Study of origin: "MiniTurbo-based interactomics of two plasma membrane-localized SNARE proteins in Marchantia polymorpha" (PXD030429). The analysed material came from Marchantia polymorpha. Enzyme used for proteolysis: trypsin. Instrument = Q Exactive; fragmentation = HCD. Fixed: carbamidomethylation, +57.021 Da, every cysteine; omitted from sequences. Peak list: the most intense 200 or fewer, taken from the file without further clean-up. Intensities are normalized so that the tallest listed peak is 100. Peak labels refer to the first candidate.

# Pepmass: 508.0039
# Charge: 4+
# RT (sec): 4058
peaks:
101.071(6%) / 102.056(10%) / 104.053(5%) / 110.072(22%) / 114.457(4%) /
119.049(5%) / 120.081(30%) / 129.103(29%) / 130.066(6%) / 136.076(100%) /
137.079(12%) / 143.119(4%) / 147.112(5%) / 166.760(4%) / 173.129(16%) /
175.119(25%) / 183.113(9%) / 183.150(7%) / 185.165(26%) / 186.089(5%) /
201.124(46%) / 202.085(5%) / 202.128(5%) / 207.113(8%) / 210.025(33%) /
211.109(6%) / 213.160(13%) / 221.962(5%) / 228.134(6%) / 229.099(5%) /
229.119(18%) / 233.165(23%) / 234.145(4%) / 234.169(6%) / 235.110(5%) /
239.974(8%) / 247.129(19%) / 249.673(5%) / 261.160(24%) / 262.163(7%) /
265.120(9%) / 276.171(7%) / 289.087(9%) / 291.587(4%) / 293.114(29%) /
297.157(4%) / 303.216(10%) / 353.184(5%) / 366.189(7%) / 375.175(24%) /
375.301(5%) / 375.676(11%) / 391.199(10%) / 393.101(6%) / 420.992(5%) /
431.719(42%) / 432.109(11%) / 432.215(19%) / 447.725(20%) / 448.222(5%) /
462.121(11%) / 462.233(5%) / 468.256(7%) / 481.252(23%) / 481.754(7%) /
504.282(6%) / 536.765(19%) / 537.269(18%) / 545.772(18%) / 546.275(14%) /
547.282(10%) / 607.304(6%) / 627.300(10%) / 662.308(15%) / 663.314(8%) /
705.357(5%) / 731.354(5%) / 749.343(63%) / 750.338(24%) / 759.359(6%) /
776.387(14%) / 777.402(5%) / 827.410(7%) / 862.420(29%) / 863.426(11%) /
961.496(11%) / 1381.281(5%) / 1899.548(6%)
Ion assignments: 102.056 (E immonium); 120.081 (F immonium); 136.076 (Y immonium); 137.079 (Y immonium 13C); 173.129 (internal-IS-CO); 175.119 (y(1)); 183.113 (internal-IS-H2O); 185.165 (internal-VL-CO); 186.089 (internal-NA); 201.124 (internal-IS); 202.128 (internal-IS 13C); 207.113 (internal-AY-CO); 213.160 (internal-VL); 229.119 (internal-DI); 235.110 (internal-AY); 265.120 (internal-YE-CO); 276.171 (b(2)); 293.114 (internal-YE); 303.216 (y(2)); 353.184 (b(6)++); 375.175 (y(6)++); 375.676 (y(6)++ 13C); 391.199 (b(3)); 431.719 (y(7)++); 481.252 (y(8)++); 481.754 (y(8)++ 13C); 504.282 (b(4)); 536.765 (y(9)-H2O++); 537.269 (y(9)-H2O++ 13C); 545.772 (y(9)++); 546.275 (y(9)++ 13C); 627.300 (y(10)++); 662.308 (y(5)); 663.314 (y(5) 13C); 705.357 (b(6)); 749.343 (y(6)); 759.359 (b(7)-NH3); 776.387 (b(7)); 862.420 (y(7)); 863.426 (y(7) 13C); 961.496 (y(8))
Proposed sequence: FKDISNAYEVLSDDEKR, probability 99%
Modifications: none | Molecular formula: C88H137N23O32 | Order not shown by the fragments: F1-K2, S5-N6, D13-E15